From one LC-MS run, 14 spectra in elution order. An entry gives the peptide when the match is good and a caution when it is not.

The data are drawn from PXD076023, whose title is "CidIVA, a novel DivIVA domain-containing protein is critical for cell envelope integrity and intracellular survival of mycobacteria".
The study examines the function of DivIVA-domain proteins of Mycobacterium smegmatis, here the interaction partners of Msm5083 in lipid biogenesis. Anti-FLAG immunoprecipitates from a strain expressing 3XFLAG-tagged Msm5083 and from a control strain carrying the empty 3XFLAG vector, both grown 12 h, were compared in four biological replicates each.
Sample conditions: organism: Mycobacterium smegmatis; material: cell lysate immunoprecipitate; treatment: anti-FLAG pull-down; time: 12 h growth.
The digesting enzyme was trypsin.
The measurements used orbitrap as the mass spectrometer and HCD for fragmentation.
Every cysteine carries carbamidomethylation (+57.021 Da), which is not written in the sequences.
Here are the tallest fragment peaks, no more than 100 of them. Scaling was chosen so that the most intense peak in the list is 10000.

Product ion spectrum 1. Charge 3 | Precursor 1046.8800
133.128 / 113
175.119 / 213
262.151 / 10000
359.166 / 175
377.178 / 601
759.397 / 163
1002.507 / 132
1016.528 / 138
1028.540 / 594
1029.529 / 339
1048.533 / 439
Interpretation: RALDEIRPASVVNLGVGMADGVATAALEEGR at M+1 (long shot); LIIENMAHGSTAHEVLAVVFQVRGVGM(ox)SR at M+1 (long shot); LIIENM(ox)AHGSTAHEVLAVVFQVRGVGMSR at M+1 (long shot); LIIEN(deam)MAHGSTAHEVLAVVFQVRGVGM(ox)SR (long shot)
Annotation, taking the likeliest candidate: 175.119 [y1], 1016.528 [y10]

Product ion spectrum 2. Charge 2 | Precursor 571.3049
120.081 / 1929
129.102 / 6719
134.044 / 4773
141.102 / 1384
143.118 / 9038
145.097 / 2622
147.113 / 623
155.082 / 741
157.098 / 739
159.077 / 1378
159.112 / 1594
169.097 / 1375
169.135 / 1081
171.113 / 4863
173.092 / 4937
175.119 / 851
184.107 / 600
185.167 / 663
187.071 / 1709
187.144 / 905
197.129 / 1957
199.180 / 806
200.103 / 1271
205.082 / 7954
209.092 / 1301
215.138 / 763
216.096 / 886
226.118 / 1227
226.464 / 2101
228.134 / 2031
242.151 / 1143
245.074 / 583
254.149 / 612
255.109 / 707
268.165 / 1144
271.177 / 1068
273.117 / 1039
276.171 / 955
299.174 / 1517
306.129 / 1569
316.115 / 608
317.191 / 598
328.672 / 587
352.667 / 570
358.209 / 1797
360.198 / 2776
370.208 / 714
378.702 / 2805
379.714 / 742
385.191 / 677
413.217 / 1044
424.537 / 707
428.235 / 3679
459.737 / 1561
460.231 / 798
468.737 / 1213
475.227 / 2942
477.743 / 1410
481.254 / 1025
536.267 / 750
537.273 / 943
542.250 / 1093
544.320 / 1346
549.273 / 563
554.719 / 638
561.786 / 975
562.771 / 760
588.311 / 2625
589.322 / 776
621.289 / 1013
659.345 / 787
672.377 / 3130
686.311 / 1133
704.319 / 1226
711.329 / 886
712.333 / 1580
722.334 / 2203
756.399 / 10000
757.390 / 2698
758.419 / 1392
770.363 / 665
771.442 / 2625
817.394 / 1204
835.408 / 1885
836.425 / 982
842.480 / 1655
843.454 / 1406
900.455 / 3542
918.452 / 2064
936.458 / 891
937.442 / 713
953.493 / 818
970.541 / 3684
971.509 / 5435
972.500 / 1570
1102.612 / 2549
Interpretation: GIAGSPALN(deam)GQR (near certain)
Formula: C47H80N16O17 | Error: +5.7 ppm | Share of listed intensity explained: 31% | Bonds covered: 9 of 11 | Stretches of unproven order: G1-I2, G10-Q11
Annotation: 756.399 [y7], 143.118 [a2], 971.509 [y10], 171.113 [b2], 900.455 [y9], 475.227 [y4], 378.702 [y7^2], 360.198 [y3], 588.311 [y5], 299.174 [b4], 477.743 [y10-NH3^2], 242.151 [b3], 271.177 [a4], 413.217 [y8-H2O^2], 216.096 [int(AGS)], 175.119 [y1], 953.493 [y10-H2O], 659.345 [y6]

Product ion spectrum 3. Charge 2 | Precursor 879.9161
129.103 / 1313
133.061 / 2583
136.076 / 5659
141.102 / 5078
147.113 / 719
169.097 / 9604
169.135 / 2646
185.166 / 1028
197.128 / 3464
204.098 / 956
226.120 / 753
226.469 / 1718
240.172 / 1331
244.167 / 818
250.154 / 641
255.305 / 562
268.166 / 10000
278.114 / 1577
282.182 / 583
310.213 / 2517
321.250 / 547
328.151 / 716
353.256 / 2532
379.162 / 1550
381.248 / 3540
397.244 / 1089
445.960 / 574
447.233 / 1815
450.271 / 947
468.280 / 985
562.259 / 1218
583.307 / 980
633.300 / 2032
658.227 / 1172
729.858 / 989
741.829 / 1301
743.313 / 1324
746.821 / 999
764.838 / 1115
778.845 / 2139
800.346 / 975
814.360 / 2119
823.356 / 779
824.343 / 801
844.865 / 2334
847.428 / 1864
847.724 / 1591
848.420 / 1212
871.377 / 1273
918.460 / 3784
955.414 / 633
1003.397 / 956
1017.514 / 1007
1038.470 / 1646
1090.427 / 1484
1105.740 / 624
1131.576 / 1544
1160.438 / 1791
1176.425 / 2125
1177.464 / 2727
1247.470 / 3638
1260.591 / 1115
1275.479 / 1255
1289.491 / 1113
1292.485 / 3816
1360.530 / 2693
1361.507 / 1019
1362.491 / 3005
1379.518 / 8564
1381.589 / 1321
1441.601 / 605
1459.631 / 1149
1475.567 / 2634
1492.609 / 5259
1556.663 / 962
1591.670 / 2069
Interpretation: ANDPTENVATIAN(deam)NGTR (likely); ANDPTENVATIANN(deam)GTR (long shot)
The fragments leave the site open.
Annotation, taking the likeliest candidate: 918.460 [y9], 633.300 [y6], 847.428 [y8], 447.233 [y4], 1131.576 [y11], 562.259 [y5], 1017.514 [y10], 729.858 [y14^2], 824.343 [b8-NH3], 823.356 [b8-H2O]

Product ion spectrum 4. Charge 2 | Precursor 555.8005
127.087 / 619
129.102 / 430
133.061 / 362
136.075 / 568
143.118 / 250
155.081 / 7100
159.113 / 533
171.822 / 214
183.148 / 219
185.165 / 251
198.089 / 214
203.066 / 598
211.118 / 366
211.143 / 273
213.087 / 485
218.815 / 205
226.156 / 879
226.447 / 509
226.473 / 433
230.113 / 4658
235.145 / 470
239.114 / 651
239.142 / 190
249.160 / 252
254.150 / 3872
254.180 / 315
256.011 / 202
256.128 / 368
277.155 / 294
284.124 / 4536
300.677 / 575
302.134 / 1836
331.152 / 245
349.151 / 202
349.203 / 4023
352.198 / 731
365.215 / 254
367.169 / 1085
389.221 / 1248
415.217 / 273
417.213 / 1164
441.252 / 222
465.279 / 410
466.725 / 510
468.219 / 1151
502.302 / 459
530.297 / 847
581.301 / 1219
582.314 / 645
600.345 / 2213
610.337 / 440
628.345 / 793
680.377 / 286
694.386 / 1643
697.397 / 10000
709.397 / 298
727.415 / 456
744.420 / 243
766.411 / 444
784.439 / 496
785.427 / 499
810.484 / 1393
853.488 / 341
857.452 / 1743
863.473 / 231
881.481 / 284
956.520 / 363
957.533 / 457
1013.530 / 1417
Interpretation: none found

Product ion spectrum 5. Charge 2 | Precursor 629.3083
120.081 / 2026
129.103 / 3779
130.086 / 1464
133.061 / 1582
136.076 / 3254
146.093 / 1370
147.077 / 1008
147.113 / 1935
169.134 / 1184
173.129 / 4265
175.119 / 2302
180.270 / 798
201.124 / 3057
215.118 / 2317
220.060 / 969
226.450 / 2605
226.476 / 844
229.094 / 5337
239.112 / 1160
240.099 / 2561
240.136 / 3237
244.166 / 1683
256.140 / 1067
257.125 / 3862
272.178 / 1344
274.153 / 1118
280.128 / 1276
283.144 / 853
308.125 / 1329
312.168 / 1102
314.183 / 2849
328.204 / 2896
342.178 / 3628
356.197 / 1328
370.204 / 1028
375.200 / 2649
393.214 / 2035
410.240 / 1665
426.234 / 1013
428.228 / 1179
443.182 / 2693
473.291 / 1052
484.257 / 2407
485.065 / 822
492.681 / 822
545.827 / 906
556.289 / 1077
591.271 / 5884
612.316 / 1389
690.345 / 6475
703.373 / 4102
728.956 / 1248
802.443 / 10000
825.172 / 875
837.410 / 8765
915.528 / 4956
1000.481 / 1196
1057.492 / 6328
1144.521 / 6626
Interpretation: ISGYFVTDAER (near certain)
Formula: C56H84N14O19 | Error: -1.3 ppm | Share of listed intensity explained: 39% | Bonds covered: 8 of 10 | Stretches of unproven order: T7-D8, A9-E10
Annotation: 837.410 [y7], 1144.521 [y10], 690.345 [y6], 1057.492 [y9], 591.271 [y5], 173.129 [a2], 136.076 [Imm-Y], 240.136 [b3-H2O], 201.124 [b2], 375.200 [y3], 175.119 [y1], 120.081 [Imm-F], 308.125 [int(SGY)], 1000.481 [y8]

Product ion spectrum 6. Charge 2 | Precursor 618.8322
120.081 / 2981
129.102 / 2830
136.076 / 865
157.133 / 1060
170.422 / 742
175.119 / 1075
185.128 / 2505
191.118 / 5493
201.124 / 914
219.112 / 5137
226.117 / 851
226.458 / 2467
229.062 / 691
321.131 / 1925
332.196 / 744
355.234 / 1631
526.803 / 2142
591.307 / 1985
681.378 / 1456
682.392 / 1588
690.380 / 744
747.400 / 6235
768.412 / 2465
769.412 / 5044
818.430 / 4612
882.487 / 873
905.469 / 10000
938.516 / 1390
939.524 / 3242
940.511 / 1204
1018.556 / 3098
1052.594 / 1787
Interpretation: AFISAGVETVSR (near certain)
Formula: C54H89N15O18 | Error: -0.9 ppm | Share of listed intensity explained: 54% | Bonds covered: 7 of 11 | Stretches of unproven order: A1-F2, E8-S11
Annotation: 905.469 [y9], 747.400 [y7], 191.118 [a2], 219.112 [b2], 818.430 [y8], 1018.556 [y10], 120.081 [Imm-F], 591.307 [y5], 175.119 [y1], 201.124 [int(IS)], 332.196 [b3], 690.380 [y6]

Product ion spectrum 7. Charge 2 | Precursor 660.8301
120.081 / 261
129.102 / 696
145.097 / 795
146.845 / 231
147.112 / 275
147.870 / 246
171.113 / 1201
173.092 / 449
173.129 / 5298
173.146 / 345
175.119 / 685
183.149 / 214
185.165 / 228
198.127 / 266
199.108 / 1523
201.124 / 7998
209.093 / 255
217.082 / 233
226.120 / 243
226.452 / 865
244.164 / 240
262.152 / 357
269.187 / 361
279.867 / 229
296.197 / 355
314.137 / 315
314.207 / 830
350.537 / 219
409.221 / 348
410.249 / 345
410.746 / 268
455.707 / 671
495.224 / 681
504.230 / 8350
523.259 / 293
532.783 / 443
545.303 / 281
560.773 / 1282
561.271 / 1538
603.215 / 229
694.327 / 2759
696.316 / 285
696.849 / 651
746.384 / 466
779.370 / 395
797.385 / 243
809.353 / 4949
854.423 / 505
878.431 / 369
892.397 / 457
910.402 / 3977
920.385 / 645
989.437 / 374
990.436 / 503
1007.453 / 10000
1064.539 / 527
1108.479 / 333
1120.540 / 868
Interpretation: SILPTN(deam)GNNFSR (near certain)
Formula: C56H89N17O20 | Error: -1.0 ppm | Share of listed intensity explained: 82% | Bonds covered: 9 of 11 | Stretches of unproven order: S1-I2, G7-N8
Annotation: 1007.453 [y9], 504.230 [y9^2], 201.124 [b2], 173.129 [a2], 809.353 [y7], 910.402 [y8], 694.327 [y6], 561.271 [y10^2+i], 199.108 [int(PT)], 560.773 [y10^2], 171.113 [int(PT-CO)], 1120.540 [y10], 314.207 [b3], 175.119 [y1], 495.224 [y9-H2O^2], 455.707 [y8^2], 990.436 [y9-NH3], 892.397 [y8-H2O], 989.437 [y9-H2O], 262.152 [y2], 296.197 [b3-H2O], 409.221 [y3], 314.137 [int(PTN(deam))], 523.259 [y4], 120.081 [Imm-F], 217.082 [int(TN(deam))]

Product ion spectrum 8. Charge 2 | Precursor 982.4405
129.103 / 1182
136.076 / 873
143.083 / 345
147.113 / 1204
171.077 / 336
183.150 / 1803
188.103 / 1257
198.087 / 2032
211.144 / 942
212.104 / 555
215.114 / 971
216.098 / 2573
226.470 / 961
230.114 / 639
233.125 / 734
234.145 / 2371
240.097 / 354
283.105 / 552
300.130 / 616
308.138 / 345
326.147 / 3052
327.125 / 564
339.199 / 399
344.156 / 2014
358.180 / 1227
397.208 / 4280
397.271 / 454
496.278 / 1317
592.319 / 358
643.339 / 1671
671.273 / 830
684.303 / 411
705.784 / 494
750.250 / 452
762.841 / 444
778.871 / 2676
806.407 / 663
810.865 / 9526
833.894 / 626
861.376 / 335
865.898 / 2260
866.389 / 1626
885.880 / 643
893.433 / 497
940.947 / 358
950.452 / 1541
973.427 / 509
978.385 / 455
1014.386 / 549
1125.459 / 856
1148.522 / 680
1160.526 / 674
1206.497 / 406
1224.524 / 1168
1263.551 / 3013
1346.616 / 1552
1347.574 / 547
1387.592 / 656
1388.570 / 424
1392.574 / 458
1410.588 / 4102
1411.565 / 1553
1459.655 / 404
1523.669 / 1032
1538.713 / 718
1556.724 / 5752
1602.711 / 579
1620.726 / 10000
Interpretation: NTQPIM(ox)DTD(-h2o)GSYFVYSK (toss-up); NTQPIM(ox)DT(-h2o)DGSYFVYSK (long shot); NTQPIM(ox)D(-h2o)TDGSYFVYSK (long shot)
The fragments leave the site open.
Annotation, taking the likeliest candidate: 1620.726 [y14], 810.865 [y14^2], 1556.724 [y14-CH4SO], 397.208 [y3], 1410.588 [y12], 326.147 [b3-H2O], 1263.551 [y11], 778.871 [y14-CH4SO^2], 216.098 [b2], 234.145 [y2], 865.898 [y15-H2O^2], 198.087 [b2-H2O], 344.156 [b3], 183.150 [int(PI-CO)], 643.339 [y5], 866.389 [y15-NH3^2], 950.452 [y8], 496.278 [y4], 188.103 [a2], 358.180 [int(PIM(ox))], 147.113 [y1], 129.103 [y1-H2O], 1523.669 [y13], 211.144 [int(PI)], 136.076 [Imm-Y], 671.273 [int(PIM(ox)DTD(-h2o))], 1148.522 [y10], 806.407 [y6], 230.114 [int(TQ)], 1602.711 [y14-H2O], 327.125 [b3-NH3], 212.104 [int(TQ-H2O)], 973.427 [prec-H2O^2], 893.433 [y7], 1392.574 [y12-H2O], 684.303 [b6-NH3], 339.199 [int(QPI)]

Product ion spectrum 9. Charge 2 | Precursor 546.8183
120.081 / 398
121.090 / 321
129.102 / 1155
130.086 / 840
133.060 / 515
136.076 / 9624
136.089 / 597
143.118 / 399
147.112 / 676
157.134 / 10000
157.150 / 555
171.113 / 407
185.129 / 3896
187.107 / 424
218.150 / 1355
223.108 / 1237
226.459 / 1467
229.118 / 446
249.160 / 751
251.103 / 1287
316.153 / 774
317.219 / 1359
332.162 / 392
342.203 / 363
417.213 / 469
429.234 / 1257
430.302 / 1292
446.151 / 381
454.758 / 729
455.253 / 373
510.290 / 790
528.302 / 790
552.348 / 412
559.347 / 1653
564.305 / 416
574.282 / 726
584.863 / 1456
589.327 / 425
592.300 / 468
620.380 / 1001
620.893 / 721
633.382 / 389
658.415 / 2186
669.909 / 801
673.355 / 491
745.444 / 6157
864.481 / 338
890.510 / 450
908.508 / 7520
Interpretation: ALYSVELVAK (near certain)
Formula: C51H85N11O15 | Error: -0.6 ppm | Share of listed intensity explained: 79% | Bonds covered: 8 of 9 | Stretches of unproven order: A1-L2
Annotation: 157.134 [a2], 136.076 [Imm-Y], 908.508 [y8], 745.444 [y7], 185.129 [b2], 658.415 [y6], 559.347 [y5], 317.219 [y3], 218.150 [y2], 430.302 [y4], 251.103 [int(YS)], 429.234 [int(SVEL)], 223.108 [int(YS-CO)], 129.102 [y1-H2O], 130.086 [y1-NH3], 316.153 [int(SVE)], 454.758 [y8^2], 147.112 [y1], 417.213 [b4-H2O], 890.510 [y8-H2O], 229.118 [int(VE)], 187.107 [int(SV)], 171.113 [int(VA)], 143.118 [int(VA-CO)], 342.203 [int(VEL)]

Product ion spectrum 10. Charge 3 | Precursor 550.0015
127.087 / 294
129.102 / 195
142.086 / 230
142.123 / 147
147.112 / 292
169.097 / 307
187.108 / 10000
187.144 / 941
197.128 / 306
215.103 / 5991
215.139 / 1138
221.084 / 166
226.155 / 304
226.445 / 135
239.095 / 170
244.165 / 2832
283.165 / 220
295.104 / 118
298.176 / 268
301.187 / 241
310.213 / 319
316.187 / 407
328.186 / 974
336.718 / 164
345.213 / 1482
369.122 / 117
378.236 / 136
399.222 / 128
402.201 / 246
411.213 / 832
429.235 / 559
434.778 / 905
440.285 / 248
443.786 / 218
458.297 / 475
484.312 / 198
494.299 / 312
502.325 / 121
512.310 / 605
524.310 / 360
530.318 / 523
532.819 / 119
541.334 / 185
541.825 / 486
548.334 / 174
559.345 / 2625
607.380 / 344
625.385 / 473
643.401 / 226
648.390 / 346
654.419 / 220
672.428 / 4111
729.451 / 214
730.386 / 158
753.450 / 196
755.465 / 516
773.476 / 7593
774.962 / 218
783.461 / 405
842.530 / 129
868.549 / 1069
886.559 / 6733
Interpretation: PPKPKDVLTITLTPK (very likely)
Formula: C77H134N18O21 | Error: -8.7 ppm | Share of listed intensity explained: 86% | Bonds covered: 8 of 14 | Stretches of unproven order: P1-V7
Annotation: 187.108 [int(DV-CO)], 773.476 [y7], 886.559 [y8], 215.103 [int(DV)], 672.428 [y6], 244.165 [y2], 559.345 [y5], 345.213 [y3], 215.139 [int(LT)], 868.549 [y8-H2O], 328.186 [y3-NH3], 187.144 [int(LT-CO)], 434.778 [y8-H2O^2], 429.235 [int(DVLT)], 755.465 [y7-H2O], 541.825 [y10-H2O^2], 458.297 [y4], 316.187 [int(TIT)], 197.128 [int(LT-H2O)], 226.155 [y2-H2O], 147.112 [y1], 298.176 [int(TIT-H2O)], 440.285 [y4-H2O], 643.401 [b12-H2O^2], 654.419 [y6-H2O], 443.786 [y8^2], 484.312 [y9-H2O^2], 129.102 [y1-H2O], 541.334 [y5-H2O], 336.718 [y6^2], 378.236 [y7-H2O^2]

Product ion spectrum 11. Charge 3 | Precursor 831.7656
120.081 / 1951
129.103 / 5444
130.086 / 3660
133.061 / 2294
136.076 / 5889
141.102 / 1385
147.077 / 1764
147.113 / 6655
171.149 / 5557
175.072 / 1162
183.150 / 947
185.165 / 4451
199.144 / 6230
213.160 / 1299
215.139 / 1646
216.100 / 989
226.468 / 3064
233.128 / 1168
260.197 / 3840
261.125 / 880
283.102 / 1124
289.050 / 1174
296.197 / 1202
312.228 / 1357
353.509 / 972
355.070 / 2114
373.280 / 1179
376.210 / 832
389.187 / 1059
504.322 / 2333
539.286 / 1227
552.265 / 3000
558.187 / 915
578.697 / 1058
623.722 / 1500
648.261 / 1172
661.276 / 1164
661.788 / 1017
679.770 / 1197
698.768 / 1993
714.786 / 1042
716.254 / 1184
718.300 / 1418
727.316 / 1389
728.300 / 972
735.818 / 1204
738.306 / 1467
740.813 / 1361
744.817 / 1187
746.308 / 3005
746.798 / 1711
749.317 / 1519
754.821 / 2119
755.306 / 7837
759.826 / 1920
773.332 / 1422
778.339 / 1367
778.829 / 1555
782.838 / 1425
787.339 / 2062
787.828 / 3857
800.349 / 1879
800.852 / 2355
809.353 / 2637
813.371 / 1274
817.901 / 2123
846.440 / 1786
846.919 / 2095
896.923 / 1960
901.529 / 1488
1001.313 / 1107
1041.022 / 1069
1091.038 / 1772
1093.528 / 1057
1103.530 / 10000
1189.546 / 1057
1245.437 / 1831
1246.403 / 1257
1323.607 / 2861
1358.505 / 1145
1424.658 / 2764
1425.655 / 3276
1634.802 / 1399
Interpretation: VVLTSSITGPITGYPGWSHYGATK at M+1 (very likely)
Formula: C115H174N28O34 | Share of listed intensity explained: 37% | Bonds covered: 9 of 23 | Stretches of unproven order: T4-I7, T8-G9, P10-I11, G13-Y14, P15-H19, Y20-T23
Annotation: 1103.530 [y10], 147.113 [y1], 199.144 [b2], 136.076 [Imm-Y], 171.149 [a2], 129.103 [y1-H2O], 130.086 [y1-NH3], 1425.655 [y13+i], 552.265 [y10^2], 1323.607 [y12], 1424.658 [y13], 817.901 [y15^2], 896.923 [y17^2], 1091.038 [y21^2], 1634.802 [y15], 312.228 [b3], 539.286 [y5]

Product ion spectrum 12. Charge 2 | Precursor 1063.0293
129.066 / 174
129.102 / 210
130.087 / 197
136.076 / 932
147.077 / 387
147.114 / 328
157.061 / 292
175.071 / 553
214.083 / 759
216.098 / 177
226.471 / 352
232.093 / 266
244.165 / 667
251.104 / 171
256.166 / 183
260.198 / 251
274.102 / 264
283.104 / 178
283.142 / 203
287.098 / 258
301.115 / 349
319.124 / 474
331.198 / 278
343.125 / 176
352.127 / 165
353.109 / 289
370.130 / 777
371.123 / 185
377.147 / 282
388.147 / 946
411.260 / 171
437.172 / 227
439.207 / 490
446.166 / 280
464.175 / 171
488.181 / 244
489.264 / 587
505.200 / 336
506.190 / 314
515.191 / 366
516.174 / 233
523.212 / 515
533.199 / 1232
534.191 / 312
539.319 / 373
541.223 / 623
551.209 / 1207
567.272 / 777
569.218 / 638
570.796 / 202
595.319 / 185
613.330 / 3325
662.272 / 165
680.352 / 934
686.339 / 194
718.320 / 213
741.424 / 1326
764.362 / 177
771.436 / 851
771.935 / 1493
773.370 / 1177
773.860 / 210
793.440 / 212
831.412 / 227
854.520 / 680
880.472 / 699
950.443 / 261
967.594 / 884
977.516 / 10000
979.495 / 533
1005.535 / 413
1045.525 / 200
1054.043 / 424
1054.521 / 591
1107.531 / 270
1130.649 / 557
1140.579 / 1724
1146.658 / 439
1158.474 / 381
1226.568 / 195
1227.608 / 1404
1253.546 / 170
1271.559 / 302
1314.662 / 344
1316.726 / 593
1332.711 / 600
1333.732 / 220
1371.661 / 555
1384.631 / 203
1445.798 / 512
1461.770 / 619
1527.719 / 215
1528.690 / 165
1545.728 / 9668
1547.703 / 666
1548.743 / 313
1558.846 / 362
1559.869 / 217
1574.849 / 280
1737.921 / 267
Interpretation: DGNTYLEWYLQKPGQSPK at M+1 (very likely); DGNTYLEWYLQ(deam)KPGQSPK (long shot)
Deamidation and a 13C precursor both add about 1 Da.
Formula: C97H142N24O30 | Share of listed intensity explained: 18% | Bonds covered: 8 of 17 | Stretches of unproven order: D1-N3, L6-Q11, P13-Q15
Annotation, taking the likeliest candidate: 613.330 [y6], 741.424 [y7], 533.199 [b5-H2O], 551.209 [b5], 388.147 [b4], 136.076 [Imm-Y], 244.165 [y2], 523.212 [a5], 147.114 [y1], 331.198 [y3], 287.098 [b3], 129.102 [y1-H2O], 130.087 [y1-NH3], 595.319 [y6-H2O], 371.123 [b4-NH3]

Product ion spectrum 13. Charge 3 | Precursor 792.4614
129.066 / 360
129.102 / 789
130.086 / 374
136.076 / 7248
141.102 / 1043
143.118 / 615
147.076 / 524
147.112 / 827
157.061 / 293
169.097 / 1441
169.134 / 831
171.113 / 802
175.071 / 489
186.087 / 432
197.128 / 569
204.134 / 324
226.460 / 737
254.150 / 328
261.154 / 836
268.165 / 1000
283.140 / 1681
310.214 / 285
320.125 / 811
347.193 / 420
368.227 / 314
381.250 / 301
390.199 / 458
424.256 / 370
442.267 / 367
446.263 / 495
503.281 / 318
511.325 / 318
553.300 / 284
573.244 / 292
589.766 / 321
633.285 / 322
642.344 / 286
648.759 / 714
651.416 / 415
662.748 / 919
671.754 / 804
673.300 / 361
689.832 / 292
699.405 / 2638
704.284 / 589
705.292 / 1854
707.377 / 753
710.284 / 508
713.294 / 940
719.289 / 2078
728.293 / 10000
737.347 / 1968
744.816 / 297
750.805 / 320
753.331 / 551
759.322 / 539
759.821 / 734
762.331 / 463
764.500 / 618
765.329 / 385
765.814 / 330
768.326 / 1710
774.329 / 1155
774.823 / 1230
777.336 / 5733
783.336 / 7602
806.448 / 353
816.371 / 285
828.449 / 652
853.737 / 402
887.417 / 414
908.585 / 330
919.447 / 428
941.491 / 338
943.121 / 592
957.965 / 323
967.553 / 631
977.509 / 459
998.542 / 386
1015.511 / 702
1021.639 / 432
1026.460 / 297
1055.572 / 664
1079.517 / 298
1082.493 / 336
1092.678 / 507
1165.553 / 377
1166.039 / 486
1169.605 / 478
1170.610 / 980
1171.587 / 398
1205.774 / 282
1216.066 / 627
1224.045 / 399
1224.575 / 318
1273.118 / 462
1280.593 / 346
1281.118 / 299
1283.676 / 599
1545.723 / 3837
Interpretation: VALSAPLKQIALN(deam)GGLEPGVVAEK (very likely)
Formula: C107H183N27O33 | Error: +6.4 ppm | Share of listed intensity explained: 14% | Bonds covered: 12 of 23 | Stretches of unproven order: V1-A2, L3-A5, P6-I10, G15-L16, P18-V20, A22-E23
Annotation: 699.405 [y7], 1170.610 [y12], 147.112 [y1], 171.113 [b2], 129.102 [y1-H2O], 1055.572 [y11], 828.449 [y8], 967.553 [y19^2], 143.118 [a2], 1283.676 [y13], 1092.678 [b11], 446.263 [y4], 1021.639 [b10], 347.193 [y3], 998.542 [y10], 130.086 [y1-NH3], 424.256 [b5-H2O], 442.267 [b5], 511.325 [b10^2], 642.344 [y13^2], 1205.774 [b12]

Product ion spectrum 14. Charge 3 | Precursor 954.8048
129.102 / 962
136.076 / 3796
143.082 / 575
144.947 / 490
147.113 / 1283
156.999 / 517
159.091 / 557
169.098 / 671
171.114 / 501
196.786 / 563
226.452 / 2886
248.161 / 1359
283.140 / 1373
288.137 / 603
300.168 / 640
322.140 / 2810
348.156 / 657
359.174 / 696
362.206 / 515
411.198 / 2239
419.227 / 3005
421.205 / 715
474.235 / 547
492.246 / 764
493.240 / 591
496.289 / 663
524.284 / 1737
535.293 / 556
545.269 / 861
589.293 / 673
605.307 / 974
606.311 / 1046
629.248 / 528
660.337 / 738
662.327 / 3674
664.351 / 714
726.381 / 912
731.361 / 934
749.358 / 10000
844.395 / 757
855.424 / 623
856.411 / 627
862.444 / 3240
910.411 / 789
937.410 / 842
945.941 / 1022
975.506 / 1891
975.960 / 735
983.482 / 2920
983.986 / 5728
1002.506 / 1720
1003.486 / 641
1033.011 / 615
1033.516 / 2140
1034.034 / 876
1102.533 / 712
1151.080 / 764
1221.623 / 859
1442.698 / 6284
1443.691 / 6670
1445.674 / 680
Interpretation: TGYVAAFSVPAN(deam)QLPDEVFENAHSGIK (toss-up); TGYVAAFSVPANQ(deam)LPDEVFENAHSGIK (long shot)
The fragments leave the site open.
Annotation, taking the likeliest candidate: 1443.691 [y13+i], 1442.698 [y13], 983.986 [y18^2], 136.076 [Imm-Y], 322.140 [b3], 1033.516 [y19^2], 975.506 [b10-H2O], 524.284 [y5-NH3], 1002.506 [y9], 147.113 [y1], 129.102 [y1-H2O], 726.381 [y7], 545.269 [b6-H2O], 1221.623 [y23^2], 492.246 [b5], 421.205 [b4], 855.424 [y8], 493.240 [y9-NH3^2], 474.235 [b5-H2O]